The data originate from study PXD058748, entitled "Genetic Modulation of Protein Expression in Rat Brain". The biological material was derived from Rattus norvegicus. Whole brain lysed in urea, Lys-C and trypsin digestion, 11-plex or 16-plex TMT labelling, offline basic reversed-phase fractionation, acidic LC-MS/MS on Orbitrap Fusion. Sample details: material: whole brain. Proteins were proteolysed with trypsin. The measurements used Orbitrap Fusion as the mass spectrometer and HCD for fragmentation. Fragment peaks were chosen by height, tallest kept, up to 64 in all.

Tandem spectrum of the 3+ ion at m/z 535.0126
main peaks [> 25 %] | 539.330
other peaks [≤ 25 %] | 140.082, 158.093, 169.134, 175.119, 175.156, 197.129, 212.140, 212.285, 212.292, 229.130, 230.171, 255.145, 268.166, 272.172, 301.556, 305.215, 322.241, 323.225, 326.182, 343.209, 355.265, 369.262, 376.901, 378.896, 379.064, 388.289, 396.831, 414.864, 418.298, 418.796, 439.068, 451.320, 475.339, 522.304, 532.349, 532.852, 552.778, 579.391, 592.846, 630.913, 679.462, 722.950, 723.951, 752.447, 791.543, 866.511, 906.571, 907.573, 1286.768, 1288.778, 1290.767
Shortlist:
1. (tmtpro)-K(tmtpro)VIDPVAPR | 0.99
Molecular formula: C61[13C]14H129N15[15N]4O18 | Monoisotopic mass: 1602.0114 Da | Intensity explained: 67% | Bond coverage: 7 of 8
Fragment assignments: 175.119 y1, 272.172 y2, 343.209 y3, 539.330 y5, 866.511 y8, 369.262 b1 2+, 418.796 b2 2+, 475.339 b3 2+, 532.852 b4 2+, 630.913 b6 2+, 158.093 y1-NH3, 255.145 y2-NH3, 326.182 y3-NH3, 522.304 y5-NH3, 169.134 int PV-CO, 197.129 int PV, 268.166 int PVA, 305.215 intact tag